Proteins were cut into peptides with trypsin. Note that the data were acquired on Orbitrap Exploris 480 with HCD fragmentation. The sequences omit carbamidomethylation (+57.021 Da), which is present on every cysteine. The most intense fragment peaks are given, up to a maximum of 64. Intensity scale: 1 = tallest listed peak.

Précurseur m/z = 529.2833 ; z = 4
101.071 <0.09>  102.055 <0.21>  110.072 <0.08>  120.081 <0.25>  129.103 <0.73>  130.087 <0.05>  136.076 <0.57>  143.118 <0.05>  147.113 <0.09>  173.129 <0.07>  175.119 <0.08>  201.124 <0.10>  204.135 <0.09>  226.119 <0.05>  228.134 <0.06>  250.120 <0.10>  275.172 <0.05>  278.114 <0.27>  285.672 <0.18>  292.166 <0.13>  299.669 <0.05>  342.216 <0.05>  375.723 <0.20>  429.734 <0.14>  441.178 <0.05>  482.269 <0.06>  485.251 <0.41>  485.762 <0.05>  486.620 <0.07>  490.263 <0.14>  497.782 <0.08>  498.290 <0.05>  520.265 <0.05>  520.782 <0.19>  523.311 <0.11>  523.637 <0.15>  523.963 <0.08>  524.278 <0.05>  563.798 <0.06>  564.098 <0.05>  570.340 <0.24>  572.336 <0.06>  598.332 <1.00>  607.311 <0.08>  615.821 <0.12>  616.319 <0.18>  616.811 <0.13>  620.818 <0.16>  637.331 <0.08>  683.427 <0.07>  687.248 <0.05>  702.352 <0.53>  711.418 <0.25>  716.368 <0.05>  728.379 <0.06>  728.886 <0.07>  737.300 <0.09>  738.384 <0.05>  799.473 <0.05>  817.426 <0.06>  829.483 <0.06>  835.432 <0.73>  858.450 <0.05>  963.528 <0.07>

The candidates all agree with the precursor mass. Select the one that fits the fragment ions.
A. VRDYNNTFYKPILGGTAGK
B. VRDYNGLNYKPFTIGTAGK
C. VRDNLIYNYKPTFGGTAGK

Choice C (VRDNLIYNYKPTFGGTAGK). Matched b and y ions per candidate: 4 for A, 3 for B and 16 for C.

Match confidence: confident, 99%
Identified fragments: y1 (147.113), y2 (204.135), y3 (275.172), y6 (490.263), y7 (637.331), y8 (738.384), y9 (835.432), y10 (963.528), y10^2 (482.269), y11^2 (563.798), y12^2 (620.818), y13^2 (702.352), b4 (485.251), b5 (598.332), b5^2 (299.669), b6 (711.418), y1-H2O (129.103), y1-NH3 (130.087), y9-H2O (817.426), b2-NH3^2 (120.081), b8-H2O^2 (485.762), a5 (570.340), internal NL (228.134), internal YN-CO (250.120), internal YN (278.114), internal YK (292.166), internal YNY (441.178), imm(Y) (136.076)